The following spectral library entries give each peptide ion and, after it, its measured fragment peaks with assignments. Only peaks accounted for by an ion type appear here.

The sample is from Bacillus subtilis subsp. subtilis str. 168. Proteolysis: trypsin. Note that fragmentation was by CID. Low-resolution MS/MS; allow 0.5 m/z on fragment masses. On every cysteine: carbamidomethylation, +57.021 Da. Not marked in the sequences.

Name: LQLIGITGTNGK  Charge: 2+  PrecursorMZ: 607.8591
242.1	27	b2
338.3	5	b3-NH3
355.3	33	b3
440.4	11	a4
468.3	18	b4
476.3	21	y5
525.4	6	b5
577.4	30	y6
598.7	49	parent-H2O 2+
638.6	16	b6
690.5	15	y7
722.6	7	b7-NH3
739.5	32	b7
747.6	100	y8
860.6	56	y9
897.6	7	b9
973.7	85	y10
Reliability: 99%

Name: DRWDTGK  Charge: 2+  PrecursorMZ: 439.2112
129.0	4	y1-H2O
147.0	4	y1
305.2	44	y3
381.7	32	y6 2+
429.8	100	parent-H2O 2+
458.2	7	b3
573.3	71	b4
574.3	3	b4 isotope
606.3	2	y5
646.3	15	a5
674.3	5	b5
731.4	11	b6
745.3	15	y6-NH3
746.4	3	y6-NH3 isotope
Reliability: 99%

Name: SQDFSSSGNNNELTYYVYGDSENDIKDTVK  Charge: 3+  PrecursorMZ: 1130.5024
478.3	5	b4
703.5	6	y6
742.5	18	y13 2+
791.9	14	y14 2+
873.5	20	y15 2+
904.5	5	b16 2+
932.4	7	y8
955.1	19	y16 2+
1005.7	18	y17 2+
1062.2	11	y18 2+
1112.6	22	b20-H2O 2+
1148.6	5	y10
1183.8	12	y20 2+
1240.8	26	y21 2+
1298.1	12	y22 2+
1320.7	15	y12
1321.6	6	y12 isotope
1326.4	71	y23 2+
1369.9	30	y24 2+
1413.4	100	y25 2+
1456.9	83	y26 2+
1530.6	24	y27 2+
1587.8	17	y28 2+
Reliability: 99%

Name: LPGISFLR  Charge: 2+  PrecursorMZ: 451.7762
183.1	4	a2
211.1	5	b2
268.1	4	b3
353.3	5	a4
381.2	6	b4
395.3	100	y7 2+
435.4	3	y3
522.3	19	y4
523.2	2	y4 isotope
635.4	3	y5
692.5	27	y6
693.5	4	y6 isotope
728.4	1	b7
789.5	7	y7
790.6	1	y7 isotope
Reliability: 99%